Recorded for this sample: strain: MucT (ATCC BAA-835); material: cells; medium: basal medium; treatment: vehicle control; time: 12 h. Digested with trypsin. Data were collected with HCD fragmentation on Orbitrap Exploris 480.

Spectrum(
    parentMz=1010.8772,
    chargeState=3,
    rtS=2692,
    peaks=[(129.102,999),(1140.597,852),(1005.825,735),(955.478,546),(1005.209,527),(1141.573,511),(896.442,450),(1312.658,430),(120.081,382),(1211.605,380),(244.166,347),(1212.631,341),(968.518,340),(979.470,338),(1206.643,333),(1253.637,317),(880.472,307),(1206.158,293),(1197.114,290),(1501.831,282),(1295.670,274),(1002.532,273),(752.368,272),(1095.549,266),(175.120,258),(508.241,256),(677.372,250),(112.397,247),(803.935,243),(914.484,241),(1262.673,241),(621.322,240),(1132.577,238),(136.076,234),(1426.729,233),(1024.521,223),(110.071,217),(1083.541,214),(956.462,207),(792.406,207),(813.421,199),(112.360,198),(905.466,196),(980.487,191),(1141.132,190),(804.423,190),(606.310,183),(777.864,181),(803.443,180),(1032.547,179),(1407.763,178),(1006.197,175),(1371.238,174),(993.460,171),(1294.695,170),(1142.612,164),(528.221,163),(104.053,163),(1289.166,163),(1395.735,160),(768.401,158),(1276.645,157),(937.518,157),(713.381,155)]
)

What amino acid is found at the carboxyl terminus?
It is arginine (R).

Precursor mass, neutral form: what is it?
3029.610 Da [(m/z − 1.00728) × 3].

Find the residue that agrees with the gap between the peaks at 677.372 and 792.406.
The observed gap, 115.034, agrees with the residue mass of aspartate (D), 115.027.

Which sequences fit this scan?
KYTDIMKTQALIQALTAGKYDAVFGGAR (confident)

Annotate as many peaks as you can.
104.053 (imm M), 120.081 (imm F), 136.076 (imm Y), 175.120 (y1), 508.241 (b4), 606.310 (y12²⁺), 621.322 (b5), 677.372 (y7), 713.381 (y14²⁺), 752.368 (b6), 792.406 (y8), 803.443 (b14²⁺), 803.935 (y16-H2O²⁺), 804.423 (y16-NH3²⁺), 880.472 (b7), 937.518 (b17-NH3²⁺), 955.478 (y9), 1005.209 (precursor-NH3³⁺), 1083.541 (y10), 1140.597 (y11), 1197.114 (y23-NH3²⁺), 1211.605 (y12), 1262.673 (b23²⁺), 1276.645 (b11-NH3), 1312.658 (y13), 1407.763 (y14-H2O)